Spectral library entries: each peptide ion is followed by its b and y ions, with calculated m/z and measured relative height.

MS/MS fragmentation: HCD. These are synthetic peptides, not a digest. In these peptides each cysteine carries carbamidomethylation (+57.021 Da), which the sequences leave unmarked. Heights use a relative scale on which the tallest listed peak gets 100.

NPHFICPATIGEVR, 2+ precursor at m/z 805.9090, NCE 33
(175.119 15) = y1
(212.103 3) = b2
(274.187 27) = y2
(349.162 18) = b3
(460.251 5) = y4
(496.230 9) = b4
(501.755 7) = y9^2
(573.336 4) = y5
(609.314 4) = b5
(674.383 5) = y6
(700.361 100) = y12^2
(745.420 4) = y7
(748.888 9) = y13^2
(769.345 3) = b6
(842.473 71) = y8
(1002.504 79) = y9
(1115.588 100) = y10
(1262.656 75) = y11
(1399.715 12) = y12

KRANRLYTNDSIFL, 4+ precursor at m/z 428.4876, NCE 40
(132.102 44) = y1
(279.170 13) = y2
(285.203 2) = b2
(313.696 3) = b5^2
(356.240 2) = b3
(370.238 2) = b6^2
(451.770 4) = b7^2
(470.283 1) = b4
(502.293 6) = b8^2
(559.315 17) = b9^2
(594.313 3) = y5
(616.828 100) = b10^2
(660.344 19) = b11^2

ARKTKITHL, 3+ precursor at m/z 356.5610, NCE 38
(132.102 44) = y1
(228.146 58) = b2
(269.161 100) = y2
(356.240 50) = b3
(370.208 61) = y3

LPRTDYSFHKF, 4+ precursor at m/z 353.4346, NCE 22
(166.086 5) = y1
(216.124 1) = y3^2
(289.658 1) = y4^2
(294.181 2) = y2
(333.174 3) = y5^2
(373.186 1) = b9^3
(400.865 2) = y9^3
(414.706 8) = y6^2
(431.240 5) = y3
(433.216 100) = y10^3
(522.743 1) = y8^2
(578.309 4) = y4
(600.793 1) = y9^2
(665.341 3) = y5
(828.404 1) = y6